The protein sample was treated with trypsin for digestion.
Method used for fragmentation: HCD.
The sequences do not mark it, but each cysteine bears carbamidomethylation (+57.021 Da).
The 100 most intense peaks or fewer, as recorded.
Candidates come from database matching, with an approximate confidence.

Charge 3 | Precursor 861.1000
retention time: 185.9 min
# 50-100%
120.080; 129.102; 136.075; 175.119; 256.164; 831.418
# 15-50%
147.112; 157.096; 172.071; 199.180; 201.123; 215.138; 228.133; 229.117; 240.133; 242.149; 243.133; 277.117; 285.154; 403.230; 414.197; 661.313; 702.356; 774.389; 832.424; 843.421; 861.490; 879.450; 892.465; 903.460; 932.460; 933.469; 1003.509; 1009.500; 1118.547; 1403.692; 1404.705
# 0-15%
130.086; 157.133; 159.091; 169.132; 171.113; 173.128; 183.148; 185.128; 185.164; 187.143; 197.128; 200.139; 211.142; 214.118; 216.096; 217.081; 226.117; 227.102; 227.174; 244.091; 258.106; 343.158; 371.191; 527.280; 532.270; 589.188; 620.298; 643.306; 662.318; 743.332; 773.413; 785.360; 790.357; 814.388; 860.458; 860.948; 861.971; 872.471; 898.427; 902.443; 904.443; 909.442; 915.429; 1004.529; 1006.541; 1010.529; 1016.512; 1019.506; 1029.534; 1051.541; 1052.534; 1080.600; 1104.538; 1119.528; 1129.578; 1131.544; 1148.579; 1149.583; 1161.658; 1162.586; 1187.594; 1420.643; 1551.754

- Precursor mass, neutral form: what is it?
  It comes to 2580.278 Da, via (m/z − 1.00728) × 3.

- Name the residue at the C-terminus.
  Arginine (R)

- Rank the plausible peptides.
  (+43.01)-ALLDQLHTLLSNTDATGLEEIDR (confidence 99%)

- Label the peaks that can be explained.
  175.12 y1; 403.23 y3; 532.27 y4; 661.31 y5; 774.39 y6; 831.42 y7; 932.46 y8; 1003.51 y9; 1118.55 y10; 1420.64 y13; 228.13 b2; 1161.66 b10; 904.44 b17++; 643.31 y5-H2O; 814.39 y7-NH3; 915.43 y8-NH3; 1016.51 b19-H2O++; 200.14 a2; 662.32 y5 13C; 832.42 y7 13C; 933.47 y8 13C

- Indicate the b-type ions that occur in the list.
  b2, b10 and b17.

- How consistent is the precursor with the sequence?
  Using the theoretical m/z of 861.1083, one obtains an error of -9.7 ppm.

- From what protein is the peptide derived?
  Nuclear receptor coactivator 3 (NCOA3, Q9Y6Q9), residues 1052 to 1074.

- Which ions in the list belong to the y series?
  y1, y3, y4, y5, y6, y7, y8, y9, y10 and y13.